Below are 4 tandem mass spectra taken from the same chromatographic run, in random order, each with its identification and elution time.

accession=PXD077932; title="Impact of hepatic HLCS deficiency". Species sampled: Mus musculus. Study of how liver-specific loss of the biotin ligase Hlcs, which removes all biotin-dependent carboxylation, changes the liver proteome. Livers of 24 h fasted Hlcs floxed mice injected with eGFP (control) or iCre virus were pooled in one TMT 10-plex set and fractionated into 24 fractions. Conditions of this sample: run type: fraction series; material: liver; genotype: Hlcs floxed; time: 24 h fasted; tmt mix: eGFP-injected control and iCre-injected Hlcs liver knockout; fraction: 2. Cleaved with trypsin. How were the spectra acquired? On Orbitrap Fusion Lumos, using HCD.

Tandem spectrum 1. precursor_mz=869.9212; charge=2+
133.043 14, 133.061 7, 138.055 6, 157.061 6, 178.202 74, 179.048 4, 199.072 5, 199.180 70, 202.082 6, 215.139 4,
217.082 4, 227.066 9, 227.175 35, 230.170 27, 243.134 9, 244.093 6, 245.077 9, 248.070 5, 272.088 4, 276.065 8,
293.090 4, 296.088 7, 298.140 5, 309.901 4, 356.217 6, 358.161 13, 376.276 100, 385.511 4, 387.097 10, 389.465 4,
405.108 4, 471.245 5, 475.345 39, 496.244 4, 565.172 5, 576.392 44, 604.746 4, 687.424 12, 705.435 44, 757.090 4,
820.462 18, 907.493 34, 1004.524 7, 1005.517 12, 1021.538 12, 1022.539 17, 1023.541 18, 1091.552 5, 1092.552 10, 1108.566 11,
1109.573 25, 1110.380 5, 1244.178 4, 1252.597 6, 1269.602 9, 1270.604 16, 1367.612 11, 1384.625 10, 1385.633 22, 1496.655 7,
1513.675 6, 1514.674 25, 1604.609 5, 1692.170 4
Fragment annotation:
m/z 376.276: y1+ +K(tmt)
m/z 475.345: y2+ +V
m/z 576.392: y3+ +T
m/z 705.435: y4+ +E
m/z 820.462: y5+ +D
m/z 907.493: y6+ +S
m/z 1021.538: y7+ +N
m/z 1108.566: y8+ +S
m/z 227.175: b2+ +II
m/z 356.217: b3+ +E
m/z 471.245: b4+ +D
m/z 687.424: y4-H2O+
m/z 1091.552: y8-NH3+
m/z 199.180: a2+
m/z 202.082: int(SN)
m/z 215.139: int(IE-CO)
m/z 217.082: int(ED-CO)
m/z 227.066: int(ED-H2O)
m/z 243.134: int(IE)
m/z 245.077: int(ED)
m/z 248.070: int(C(cam)S)
m/z 276.065: int(DC(cam))
m/z 358.161: int(IED)
m/z 387.097: int(EDC(cam)-H2O)
m/z 405.108: int(EDC(cam))
m/z 133.043: C(cam) immonium
m/z 230.170: whole tag
Call: IIEDC(cam)SNSDETVK(tmt)
Estimated probability: 99%
Recorded at 23.3 min

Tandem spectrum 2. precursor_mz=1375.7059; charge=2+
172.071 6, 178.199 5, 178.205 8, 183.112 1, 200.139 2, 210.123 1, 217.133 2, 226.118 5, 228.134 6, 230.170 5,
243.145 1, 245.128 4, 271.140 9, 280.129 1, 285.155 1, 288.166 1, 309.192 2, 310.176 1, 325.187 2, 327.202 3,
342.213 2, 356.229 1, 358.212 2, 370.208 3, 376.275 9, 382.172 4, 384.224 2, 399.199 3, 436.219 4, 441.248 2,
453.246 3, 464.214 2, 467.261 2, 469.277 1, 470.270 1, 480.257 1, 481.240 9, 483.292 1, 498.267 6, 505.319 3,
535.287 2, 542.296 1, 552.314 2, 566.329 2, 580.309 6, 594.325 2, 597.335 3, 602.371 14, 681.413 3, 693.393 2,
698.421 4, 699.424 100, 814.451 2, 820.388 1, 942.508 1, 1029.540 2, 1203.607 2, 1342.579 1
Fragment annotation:
m/z 376.275: y1+ +K(tmt)
m/z 505.319: y2+ +E
m/z 602.371: y3+ +P
m/z 699.424: y4+ +P
m/z 814.451: y5+ +D
m/z 942.508: y6+ +Q
m/z 1029.540: y7+ +S
m/z 1203.607: y9+ +SS
m/z 172.071: b2+ +GN
m/z 271.140: b3+ +V
m/z 399.199: b4+ +Q
m/z 498.267: b5+ +V
m/z 597.335: b6+ +V
m/z 681.413: y4-H2O+
m/z 382.172: b4-NH3+
m/z 480.257: b5-H2O+
m/z 481.240: b5-NH3+
m/z 580.309: b6-NH3+
m/z 693.393: b7-NH3+
m/z 243.145: a3+
m/z 470.270: a5+
m/z 200.139: int(VQ-CO)
m/z 217.133: int(PF-CO)
m/z 228.134: int(VQ)
m/z 245.128: int(PF)
m/z 327.202: int(VQV)
m/z 358.212: int(IPF)
m/z 441.248: int(NVQV)
m/z 230.170: whole tag
Call: GNVQVVIPFLTESYSSSQDPPEK(tmt)
Estimated probability: 99%
Recorded at 61.8 min

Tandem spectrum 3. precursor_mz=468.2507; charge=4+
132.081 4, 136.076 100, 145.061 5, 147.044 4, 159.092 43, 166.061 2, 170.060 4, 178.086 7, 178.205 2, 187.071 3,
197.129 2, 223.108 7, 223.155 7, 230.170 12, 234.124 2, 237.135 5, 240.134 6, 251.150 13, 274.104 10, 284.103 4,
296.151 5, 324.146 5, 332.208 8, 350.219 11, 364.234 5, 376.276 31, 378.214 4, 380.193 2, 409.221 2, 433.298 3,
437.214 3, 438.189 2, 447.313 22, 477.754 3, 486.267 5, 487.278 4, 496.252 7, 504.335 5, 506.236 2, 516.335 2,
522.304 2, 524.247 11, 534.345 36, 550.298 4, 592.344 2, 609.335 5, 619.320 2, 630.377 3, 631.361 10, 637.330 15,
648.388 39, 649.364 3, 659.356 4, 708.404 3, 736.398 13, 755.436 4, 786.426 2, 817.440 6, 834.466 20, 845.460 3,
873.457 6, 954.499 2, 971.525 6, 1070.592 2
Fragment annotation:
m/z 376.276: y1+ +K(tmt)
m/z 447.313: y2+ +A
m/z 534.345: y3+ +S
m/z 648.388: y4+ +N
m/z 834.466: y5+ +W
m/z 971.525: y6+ +H
m/z 486.267: y6++
m/z 1070.592: y7+ +V
m/z 592.344: y8++ +L
m/z 516.335: y3-H2O+
m/z 630.377: y4-H2O+
m/z 631.361: y4-NH3+
m/z 817.440: y5-NH3+
m/z 409.221: y5-NH3++
m/z 954.499: y6-NH3+
m/z 477.754: y6-NH3++
m/z 708.404: y10-H2O++
m/z 223.108: a2+
m/z 145.061: int(SG)
m/z 187.071: int(GE)
m/z 223.155: int(LH-CO)
m/z 237.135: int(VH)
m/z 251.150: int(LH)
m/z 274.104: int(SGE)
m/z 296.151: int(HW-CO)
m/z 324.146: int(HW)
m/z 350.219: int(HLV)
m/z 364.234: int(LHL)
m/z 380.193: int(ELH)
m/z 437.214: int(GELH)
m/z 438.189: int(HWN)
m/z 487.278: int(HLVH)
m/z 136.076: Y immonium
m/z 159.092: W immonium
m/z 230.170: whole tag
Call: YSGELHLVHWNSAK(tmt)
Estimated probability: 99%
Recorded at 33.9 min

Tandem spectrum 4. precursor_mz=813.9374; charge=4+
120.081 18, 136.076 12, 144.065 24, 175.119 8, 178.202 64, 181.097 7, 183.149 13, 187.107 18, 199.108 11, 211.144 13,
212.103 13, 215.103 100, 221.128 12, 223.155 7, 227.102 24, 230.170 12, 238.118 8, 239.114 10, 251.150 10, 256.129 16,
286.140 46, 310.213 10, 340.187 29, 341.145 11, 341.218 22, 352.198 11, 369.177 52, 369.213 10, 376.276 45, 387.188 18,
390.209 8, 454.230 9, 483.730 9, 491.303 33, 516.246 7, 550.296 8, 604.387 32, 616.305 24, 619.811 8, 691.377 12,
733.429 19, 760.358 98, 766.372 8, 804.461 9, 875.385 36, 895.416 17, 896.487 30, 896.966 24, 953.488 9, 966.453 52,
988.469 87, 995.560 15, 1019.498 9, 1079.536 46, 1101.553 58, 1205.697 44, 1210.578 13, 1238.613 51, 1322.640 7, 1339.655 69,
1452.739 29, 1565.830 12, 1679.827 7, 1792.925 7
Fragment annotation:
m/z 376.276: y1+ +K(tmt)
m/z 491.303: y2+ +D
m/z 604.387: y3+ +L
m/z 733.429: y4+ +E
m/z 896.487: y5+ +Y
m/z 995.560: y6+ +V
m/z 1205.697: y8+ +PI
m/z 251.150: b2+ +HL
m/z 550.296: b5+ +EGL
m/z 766.372: b7+ +SE
m/z 895.416: b8+ +E
m/z 966.453: b9+ +A
m/z 483.730: b9++
m/z 1079.536: b10+ +I
m/z 1210.578: b11+ +M
m/z 1679.827: b15+
m/z 223.155: a2+
m/z 352.198: a3+
m/z 238.118: int(PTG-H2O)
m/z 256.129: int(PTG)
m/z 310.213: int(PIV)
m/z 341.218: int(LNL)
m/z 369.213: int(LPTG)
m/z 387.188: int(EGLS)
m/z 136.076: Y immonium
m/z 230.170: whole tag
Call: HLEGLSEEAIMELNLPTGIPIVYELDK(tmt)
Estimated probability: 99%
Recorded at 73.8 min